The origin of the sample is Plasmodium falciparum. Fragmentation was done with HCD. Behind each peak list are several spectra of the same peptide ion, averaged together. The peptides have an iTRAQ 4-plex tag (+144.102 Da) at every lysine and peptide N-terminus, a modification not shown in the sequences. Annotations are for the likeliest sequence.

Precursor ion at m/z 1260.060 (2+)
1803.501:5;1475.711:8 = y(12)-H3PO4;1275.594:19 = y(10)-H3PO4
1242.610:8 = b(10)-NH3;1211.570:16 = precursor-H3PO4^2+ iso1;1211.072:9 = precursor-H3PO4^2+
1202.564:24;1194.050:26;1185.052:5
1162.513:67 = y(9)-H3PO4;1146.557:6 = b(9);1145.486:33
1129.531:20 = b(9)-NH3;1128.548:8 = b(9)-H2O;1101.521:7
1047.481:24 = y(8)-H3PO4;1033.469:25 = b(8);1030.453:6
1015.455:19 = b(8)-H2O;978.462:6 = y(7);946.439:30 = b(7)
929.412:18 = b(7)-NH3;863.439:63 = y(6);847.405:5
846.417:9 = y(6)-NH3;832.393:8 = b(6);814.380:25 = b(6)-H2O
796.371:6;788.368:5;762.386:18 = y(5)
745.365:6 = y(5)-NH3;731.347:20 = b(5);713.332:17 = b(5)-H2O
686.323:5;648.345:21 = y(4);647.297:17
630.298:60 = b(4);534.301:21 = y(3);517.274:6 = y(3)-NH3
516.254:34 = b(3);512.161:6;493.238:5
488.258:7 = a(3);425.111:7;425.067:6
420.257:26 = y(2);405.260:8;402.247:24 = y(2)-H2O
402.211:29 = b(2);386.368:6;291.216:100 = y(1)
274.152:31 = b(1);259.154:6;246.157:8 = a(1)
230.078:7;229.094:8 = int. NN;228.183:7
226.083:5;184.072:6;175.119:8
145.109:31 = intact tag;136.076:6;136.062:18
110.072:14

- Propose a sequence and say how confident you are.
  EQNNTTNSLIDS[Phospho]DTNNNEK
Conf.: firm, 99%

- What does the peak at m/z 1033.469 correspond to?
  The peak at m/z 1033.469 is the ion b(8), which here means the first 8 residues (EQNNTTNS), charge 1+.

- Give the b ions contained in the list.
  b1, b2, b3, b4, b5, b6, b7, b8 and b9.

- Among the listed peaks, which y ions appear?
  y1, y2, y3, y4, y5, y6 and y7.